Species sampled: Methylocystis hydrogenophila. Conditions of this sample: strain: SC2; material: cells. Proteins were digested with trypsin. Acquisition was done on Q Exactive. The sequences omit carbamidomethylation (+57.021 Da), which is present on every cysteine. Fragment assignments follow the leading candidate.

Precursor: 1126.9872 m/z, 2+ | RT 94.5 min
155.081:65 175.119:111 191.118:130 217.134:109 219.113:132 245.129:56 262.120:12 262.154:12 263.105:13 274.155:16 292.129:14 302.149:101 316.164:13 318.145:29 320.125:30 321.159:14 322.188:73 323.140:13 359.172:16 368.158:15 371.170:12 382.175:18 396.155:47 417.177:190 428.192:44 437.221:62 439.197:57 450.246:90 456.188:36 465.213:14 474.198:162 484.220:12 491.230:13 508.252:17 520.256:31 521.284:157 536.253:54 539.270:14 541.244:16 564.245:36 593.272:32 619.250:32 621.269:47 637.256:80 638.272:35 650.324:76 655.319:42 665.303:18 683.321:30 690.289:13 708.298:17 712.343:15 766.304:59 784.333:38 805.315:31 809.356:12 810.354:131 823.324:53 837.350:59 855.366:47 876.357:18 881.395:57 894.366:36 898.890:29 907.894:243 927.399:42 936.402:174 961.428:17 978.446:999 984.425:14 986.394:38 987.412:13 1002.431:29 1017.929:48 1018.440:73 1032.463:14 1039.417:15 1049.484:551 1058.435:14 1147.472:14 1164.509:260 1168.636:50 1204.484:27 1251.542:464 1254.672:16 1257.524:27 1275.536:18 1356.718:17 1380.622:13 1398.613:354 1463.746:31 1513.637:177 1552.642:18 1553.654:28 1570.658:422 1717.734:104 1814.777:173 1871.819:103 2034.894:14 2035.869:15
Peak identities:
155.08 → int. GP
175.12 → y1
191.12 → a2
217.13 → int. PF-CO
219.11 → b2
245.13 → int. PF
263.11 → int. DF
302.15 → int. GPF
318.15 → int. YGP
320.13 → int. FGD
322.19 → y2
359.17 → int. GPFG
368.16 → int. FYG
382.18 → b3
417.18 → int. PFGD
439.20 → b4
450.25 → y3
465.21 → int. FYGP
508.25 → a5
521.28 → y4
536.25 → b5
564.25 → int. PFGDF
650.32 → y5
655.32 → a6
665.30 → b6-H2O
683.32 → b6
810.35 → y6
837.35 → b8-H2O
855.37 → b8
881.40 → y7
898.89 → y16-H2O++
907.89 → y16++
927.40 → y17-H2O++
936.40 → y17++
961.43 → y8-NH3
978.45 → y8
984.43 → b9-H2O
1002.43 → b9
1017.93 → y18++
1032.46 → y9-NH3
1049.48 → y9
1147.47 → y10-NH3
1164.51 → y10
1204.48 → b11
1251.54 → y11
1257.52 → b12-H2O
1275.54 → b12
1398.61 → y12
1513.64 → y13
1552.64 → y14-H2O
1553.65 → y14-H2O iso1
1570.66 → y14
1717.73 → y15
1814.78 → y16
1871.82 → y17
Rank 1: AFYGPFGDFSDAPACEAQFR
Reliability: 0.99
PTMs: only the fixed ones | Chemical formula: C103H137N25O31S | Monoisotopic mass: 2251.9633 Da | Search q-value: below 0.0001 | Neutral mass: 2251.960 Da | Order not fixed by the main ion series: A1-F2